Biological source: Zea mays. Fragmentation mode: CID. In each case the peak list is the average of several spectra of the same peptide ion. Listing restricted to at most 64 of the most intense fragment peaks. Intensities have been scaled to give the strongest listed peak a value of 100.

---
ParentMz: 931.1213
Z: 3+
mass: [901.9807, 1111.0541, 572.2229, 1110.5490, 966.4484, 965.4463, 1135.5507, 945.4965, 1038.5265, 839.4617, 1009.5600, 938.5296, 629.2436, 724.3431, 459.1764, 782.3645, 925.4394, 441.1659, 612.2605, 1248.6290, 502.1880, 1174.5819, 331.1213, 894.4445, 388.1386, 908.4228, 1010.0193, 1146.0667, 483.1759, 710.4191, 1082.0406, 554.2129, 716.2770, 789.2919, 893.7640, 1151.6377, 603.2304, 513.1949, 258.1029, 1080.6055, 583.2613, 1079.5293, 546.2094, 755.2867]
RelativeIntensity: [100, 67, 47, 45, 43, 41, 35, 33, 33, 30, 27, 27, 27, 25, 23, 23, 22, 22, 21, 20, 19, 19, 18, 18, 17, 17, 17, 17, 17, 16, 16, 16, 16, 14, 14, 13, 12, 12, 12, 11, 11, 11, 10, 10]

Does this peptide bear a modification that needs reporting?
Yes, namely acetylation on the N-terminus.

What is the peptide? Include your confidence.
[+42.0106]-ASGGEGAGSGESPPAASVEAAAVEATLHIR 99%

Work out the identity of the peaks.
[(258.1029, "b3"), (331.1213, "int SGGE"), (483.1759, "b6-H2O"), (554.2129, "b7-H2O"), (572.2229, "b7"), (629.2436, "b8"), (710.4191, "y6"), (716.2770, "b9"), (755.2867, "b10-H2O"), (839.4617, "y7"), (901.9807, "y18++"), (925.4394, "precursor-NH3+++"), (938.5296, "y8"), (945.4965, "y19++"), (1009.5600, "y9"), (1010.0193, "y20++"), (1038.5265, "y21++"), (1080.6055, "y10"), (1082.0406, "y22++"), (1110.5490, "y23++"), (1111.0541, "y23++ iso1"), (1146.0667, "y24++"), (1151.6377, "y11"), (1174.5819, "y25++")]

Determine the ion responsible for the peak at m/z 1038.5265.
m/z 1038.5265 is assigned as y21++, that is, the last 21 residues (GESPPAASVEAAAVEATLHIR), charge 2+.